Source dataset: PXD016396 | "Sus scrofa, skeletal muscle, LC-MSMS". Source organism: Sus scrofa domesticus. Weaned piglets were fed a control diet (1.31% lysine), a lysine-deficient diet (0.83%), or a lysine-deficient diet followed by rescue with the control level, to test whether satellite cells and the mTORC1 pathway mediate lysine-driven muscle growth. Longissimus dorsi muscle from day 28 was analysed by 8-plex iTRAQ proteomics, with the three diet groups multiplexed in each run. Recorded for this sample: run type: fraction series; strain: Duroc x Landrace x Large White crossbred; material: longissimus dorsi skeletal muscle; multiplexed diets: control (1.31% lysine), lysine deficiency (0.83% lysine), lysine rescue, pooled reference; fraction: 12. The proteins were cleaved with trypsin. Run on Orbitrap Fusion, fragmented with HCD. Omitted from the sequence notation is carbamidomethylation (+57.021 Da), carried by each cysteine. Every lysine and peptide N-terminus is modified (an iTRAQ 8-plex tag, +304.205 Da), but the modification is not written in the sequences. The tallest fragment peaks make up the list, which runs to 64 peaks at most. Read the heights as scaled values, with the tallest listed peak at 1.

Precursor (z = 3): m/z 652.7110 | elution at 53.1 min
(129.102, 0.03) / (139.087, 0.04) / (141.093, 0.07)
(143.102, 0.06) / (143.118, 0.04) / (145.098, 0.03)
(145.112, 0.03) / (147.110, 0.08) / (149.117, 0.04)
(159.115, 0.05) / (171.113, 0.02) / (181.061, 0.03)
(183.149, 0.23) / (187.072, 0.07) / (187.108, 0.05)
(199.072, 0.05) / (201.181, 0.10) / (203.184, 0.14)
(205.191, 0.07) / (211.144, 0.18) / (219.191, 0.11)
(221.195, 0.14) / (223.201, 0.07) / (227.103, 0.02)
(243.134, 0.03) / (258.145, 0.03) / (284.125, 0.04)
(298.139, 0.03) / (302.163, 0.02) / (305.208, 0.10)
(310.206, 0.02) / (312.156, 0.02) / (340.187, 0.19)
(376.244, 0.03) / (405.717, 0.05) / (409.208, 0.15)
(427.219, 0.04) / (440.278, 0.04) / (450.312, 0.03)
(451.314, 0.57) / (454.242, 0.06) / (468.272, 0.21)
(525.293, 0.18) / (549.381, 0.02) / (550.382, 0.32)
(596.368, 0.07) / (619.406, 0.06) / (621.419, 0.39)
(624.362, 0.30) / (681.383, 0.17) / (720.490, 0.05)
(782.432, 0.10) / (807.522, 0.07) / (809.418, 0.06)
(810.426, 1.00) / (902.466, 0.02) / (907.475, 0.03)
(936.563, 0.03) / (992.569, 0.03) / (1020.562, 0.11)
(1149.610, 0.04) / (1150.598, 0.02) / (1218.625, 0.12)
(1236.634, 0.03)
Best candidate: YGVGEPLESVAVK
Estimated confidence: near certain, 99%
Monoisotopic mass: 1955.1189 Da | Error: -3.9 ppm | Bonds covered: 12 of 12 | Precursor neutral mass: 1955.111 Da
Peak annotations:
b5: 810.426
y1: 451.314
y3: 621.419
y2: 550.382
b3: 624.362
int(PL-CO): 183.149
b1: 468.272
int(EPL): 340.187
b2: 525.293
int(PL): 211.144
b4: 681.383
b9-H2O: 1218.625
b7: 1020.562
a5: 782.432
intact tag: 305.208
y5: 807.522
int(GE): 187.072
a3: 596.368
int(SV): 187.108
y4: 720.490
int(PLES): 427.219
int(GEP): 284.125
b8: 1149.610
int(VA-CO): 143.118
a1: 440.278
a7: 992.569
b6: 907.475
y6: 936.563
b9: 1236.634
int(SVA): 258.145
int(LE): 243.134
int(VA): 171.113
int(EP): 227.103